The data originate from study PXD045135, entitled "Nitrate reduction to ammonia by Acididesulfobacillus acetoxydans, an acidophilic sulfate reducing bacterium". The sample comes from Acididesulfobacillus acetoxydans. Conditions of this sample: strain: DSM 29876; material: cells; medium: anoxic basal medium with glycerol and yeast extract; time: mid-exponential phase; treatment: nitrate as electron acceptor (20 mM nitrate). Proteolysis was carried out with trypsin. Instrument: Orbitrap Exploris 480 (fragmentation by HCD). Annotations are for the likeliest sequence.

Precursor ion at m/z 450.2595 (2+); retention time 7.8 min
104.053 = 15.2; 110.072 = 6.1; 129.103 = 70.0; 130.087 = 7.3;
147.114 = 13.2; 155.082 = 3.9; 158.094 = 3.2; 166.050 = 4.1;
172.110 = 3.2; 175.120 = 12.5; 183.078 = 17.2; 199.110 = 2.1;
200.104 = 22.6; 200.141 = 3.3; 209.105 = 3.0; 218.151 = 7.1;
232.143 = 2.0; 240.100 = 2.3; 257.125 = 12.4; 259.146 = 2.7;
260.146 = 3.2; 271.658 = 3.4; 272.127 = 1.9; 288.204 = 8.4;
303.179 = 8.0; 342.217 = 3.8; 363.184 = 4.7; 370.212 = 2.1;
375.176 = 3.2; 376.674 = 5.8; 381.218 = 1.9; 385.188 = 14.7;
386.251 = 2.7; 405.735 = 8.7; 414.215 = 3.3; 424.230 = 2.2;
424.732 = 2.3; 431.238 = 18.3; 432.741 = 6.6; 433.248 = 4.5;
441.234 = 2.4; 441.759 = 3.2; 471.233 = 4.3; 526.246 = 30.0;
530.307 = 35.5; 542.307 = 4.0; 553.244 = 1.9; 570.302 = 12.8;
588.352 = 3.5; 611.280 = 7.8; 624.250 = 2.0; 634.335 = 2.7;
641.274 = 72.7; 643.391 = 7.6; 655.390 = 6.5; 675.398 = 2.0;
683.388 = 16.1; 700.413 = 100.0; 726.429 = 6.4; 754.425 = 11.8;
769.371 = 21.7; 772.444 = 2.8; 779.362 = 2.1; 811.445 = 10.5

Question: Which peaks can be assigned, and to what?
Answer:
y7 700.413
y5 530.307
b2 200.104
y4 431.238
b2-NH3 183.078
y7-NH3 683.388
y1 175.120
b3 257.125
y8-NH3 811.445
y3 303.179
y6 643.391
a4 342.217
y4-NH3 414.215
a2 172.110
y1-NH3 158.094
b3-NH3 240.100
b4 370.212
y2 232.143

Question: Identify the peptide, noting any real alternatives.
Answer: AQGLVQAGR (confident)
Another precursor seems to contribute: MKDYGMR/2 at m/z 450.71, with b2 260.146, y3 363.184, y4 526.246, y5 641.274, y6 769.371